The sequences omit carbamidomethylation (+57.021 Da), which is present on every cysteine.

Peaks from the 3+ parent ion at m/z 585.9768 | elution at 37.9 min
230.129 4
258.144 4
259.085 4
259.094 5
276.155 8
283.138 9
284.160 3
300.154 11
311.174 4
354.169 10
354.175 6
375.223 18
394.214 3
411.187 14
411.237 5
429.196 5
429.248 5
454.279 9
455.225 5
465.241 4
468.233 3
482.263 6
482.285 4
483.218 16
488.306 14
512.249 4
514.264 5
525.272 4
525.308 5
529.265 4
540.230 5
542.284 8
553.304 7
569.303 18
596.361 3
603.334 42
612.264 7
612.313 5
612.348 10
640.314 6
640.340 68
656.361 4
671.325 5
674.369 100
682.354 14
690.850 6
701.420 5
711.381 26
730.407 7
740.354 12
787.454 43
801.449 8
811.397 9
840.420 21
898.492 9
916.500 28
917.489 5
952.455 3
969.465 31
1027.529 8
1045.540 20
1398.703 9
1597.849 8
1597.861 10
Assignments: 276.16 y2, 375.22 y3, 488.31 y4, 603.33 y5, 674.37 y6, 787.45 y7, 916.50 y8, 1045.54 y9, 1398.70 y13, 1597.85 y15, 569.30 b6, 640.34 b7, 711.38 b8, 840.42 b9, 969.47 b10, 258.14 y2-H2O, 656.36 y6-H2O, 898.49 y8-H2O, 1027.53 y9-H2O, 514.26 y9-H2O(2+), 690.85 y13-H2O(2+), 612.35 a7, 259.09 internal EE, 283.14 internal PNA, 300.15 internal LAD, 354.18 internal PNAA, 411.24 internal AKPN, 429.20 internal ELAD, 483.22 internal PNAAE, 612.26 internal PNAAEE
Likeliest peptide: SAAKPNAAEELADLVEK (confidence 0.99)
Formula: C75H126N20O28 | Monoisotopic mass: 1754.9050 Da | Precursor mass error: +2.0 ppm | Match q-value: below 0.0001 | Organism: Caulobacter vibrioides | Residues the ladder does not order: S1-A2, A3-K4, P5-N6, E16-K17

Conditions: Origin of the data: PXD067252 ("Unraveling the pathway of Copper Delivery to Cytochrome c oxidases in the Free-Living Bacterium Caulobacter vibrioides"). The sample originates from Caulobacter vibrioides NA1000. Recorded for this sample: strain: NA1000; material: whole cells. Digestion enzyme: trypsin. Data acquired on timsTOF Pro.